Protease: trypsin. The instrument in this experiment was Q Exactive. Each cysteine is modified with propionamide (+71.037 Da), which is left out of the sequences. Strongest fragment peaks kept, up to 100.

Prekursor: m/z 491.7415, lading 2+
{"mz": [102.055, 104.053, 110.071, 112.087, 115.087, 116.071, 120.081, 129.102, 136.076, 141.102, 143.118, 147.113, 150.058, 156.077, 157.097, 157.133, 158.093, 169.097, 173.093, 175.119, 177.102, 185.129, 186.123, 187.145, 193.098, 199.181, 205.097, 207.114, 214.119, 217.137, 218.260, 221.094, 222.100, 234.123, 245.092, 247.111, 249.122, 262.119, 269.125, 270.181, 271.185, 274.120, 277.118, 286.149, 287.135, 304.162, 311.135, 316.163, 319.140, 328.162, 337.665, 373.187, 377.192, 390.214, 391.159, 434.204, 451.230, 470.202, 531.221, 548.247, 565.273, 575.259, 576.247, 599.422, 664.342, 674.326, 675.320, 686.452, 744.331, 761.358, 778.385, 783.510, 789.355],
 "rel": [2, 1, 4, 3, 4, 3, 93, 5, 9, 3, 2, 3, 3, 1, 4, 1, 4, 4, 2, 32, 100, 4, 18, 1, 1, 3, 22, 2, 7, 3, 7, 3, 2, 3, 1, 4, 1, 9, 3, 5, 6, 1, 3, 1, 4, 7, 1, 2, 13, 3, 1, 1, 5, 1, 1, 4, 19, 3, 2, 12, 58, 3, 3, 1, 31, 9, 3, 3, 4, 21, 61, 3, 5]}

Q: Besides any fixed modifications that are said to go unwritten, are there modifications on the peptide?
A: None to report.

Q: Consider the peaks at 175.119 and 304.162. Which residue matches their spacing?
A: The interval measures 129.043 and matches glutamate (E), residue mass 129.043.

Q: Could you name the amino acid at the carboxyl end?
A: R, that is, arginine.

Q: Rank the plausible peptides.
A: GFNVNFER (99%)

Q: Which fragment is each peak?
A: y1+ +R = 175.119; y2+ +E = 304.162; y3+ +F = 451.230; y4+ +N = 565.273; y5+ +V = 664.342; y6+ +N = 778.385; b2+ +GF = 205.097; b3+ +N = 319.140; y1-NH3+ = 158.093; y2-H2O+ = 286.149; y2-NH3+ = 287.135; y3-NH3+ = 434.204; y4-NH3+ = 548.247; y6-NH3+ = 761.358; a2+ = 177.102; internal NV-CO = 186.123; internal NV = 214.119; internal FN-CO = 234.123; internal FE-CO = 249.122; internal FN = 262.119; internal FE = 277.118; internal NVN = 328.162; internal NFE = 391.159; imm(E) = 102.055; imm(R-NH3) = 112.087; imm(F) = 120.081

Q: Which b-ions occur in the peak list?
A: b2 and b3.

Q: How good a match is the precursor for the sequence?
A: Taking 491.7407 as the calculated m/z, the error equals +1.6 ppm.

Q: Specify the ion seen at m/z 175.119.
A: The peak at m/z 175.119 belongs to y1+, i.e. the last residue (R), charge 1+.

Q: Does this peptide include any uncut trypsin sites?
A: None.